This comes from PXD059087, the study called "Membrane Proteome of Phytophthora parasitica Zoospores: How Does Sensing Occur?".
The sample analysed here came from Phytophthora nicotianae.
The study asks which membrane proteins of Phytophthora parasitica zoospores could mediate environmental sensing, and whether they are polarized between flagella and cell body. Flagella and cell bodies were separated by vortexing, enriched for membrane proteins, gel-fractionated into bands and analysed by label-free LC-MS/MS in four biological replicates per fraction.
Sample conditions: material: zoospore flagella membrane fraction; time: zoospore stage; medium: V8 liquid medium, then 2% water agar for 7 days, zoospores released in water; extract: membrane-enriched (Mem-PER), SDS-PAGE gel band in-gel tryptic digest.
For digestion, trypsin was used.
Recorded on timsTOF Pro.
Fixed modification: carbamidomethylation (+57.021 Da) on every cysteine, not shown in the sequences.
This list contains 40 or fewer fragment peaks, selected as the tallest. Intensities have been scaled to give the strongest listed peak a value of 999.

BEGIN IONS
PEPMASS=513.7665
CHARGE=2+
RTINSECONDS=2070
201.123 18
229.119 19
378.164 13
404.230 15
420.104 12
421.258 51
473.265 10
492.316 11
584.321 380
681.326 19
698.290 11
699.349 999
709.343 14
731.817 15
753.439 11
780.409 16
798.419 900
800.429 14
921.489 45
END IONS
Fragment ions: 421.26 y_3; 584.32 y_4; 699.35 y_5; 798.42 y_6; 229.12 b_2; 404.23 y_3-NH3; 780.41 y_6-H2O; 201.12 a_2
Top hit: DLVDYFVR
Confidence: secure
Lower-ranked matches: none close
Molecular formula: C48H71N11O14 | Explained intensity: 93% | Cleavages seen: 4 of 7 | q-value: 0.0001 | Measured neutral mass: 1025.518 Da